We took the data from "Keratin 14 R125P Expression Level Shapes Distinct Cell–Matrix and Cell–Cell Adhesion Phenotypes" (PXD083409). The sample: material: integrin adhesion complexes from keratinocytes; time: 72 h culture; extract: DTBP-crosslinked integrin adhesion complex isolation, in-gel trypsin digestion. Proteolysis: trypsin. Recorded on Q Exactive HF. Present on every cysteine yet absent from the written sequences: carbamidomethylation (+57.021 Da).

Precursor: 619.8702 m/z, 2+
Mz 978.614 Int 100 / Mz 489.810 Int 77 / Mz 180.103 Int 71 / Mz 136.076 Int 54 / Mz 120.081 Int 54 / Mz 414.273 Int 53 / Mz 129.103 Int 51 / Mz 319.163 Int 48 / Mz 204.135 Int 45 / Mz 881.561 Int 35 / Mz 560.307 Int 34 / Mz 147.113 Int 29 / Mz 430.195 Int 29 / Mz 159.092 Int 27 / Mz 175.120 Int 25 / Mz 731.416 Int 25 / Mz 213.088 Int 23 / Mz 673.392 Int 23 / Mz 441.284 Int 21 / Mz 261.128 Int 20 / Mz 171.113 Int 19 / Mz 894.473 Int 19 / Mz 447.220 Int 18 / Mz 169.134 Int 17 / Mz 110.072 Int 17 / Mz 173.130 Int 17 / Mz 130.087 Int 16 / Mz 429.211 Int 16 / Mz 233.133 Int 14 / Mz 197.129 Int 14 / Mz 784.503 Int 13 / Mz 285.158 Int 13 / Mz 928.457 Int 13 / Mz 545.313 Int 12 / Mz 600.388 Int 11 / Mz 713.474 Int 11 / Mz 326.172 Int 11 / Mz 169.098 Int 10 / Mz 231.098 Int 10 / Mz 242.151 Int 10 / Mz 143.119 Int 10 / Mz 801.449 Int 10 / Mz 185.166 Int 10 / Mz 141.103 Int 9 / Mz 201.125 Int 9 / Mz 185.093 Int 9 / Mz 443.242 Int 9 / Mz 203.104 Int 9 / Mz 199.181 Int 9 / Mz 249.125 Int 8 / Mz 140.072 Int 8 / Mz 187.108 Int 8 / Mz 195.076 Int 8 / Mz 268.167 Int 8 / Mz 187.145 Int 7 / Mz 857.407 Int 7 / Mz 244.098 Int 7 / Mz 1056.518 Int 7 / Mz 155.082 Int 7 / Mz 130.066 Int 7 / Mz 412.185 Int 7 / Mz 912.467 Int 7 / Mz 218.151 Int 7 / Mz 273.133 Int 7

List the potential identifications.
IM(+15.99)PPALALQLR
Match confidence: 99%
Runners-up: none

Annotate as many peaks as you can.
175.120,y1
600.388,y5
713.474,y6
784.503,y7
881.561,y8
441.284,y8^2+
978.614,y9
489.810,y9^2+
261.128,b2
197.129,b2-CH4SO
233.133,a2

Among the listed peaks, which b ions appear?
b2.

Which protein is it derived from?
Sushi repeat-containing protein SRPX (SRPX, P78539), residues 394 to 404.

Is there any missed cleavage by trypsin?
No.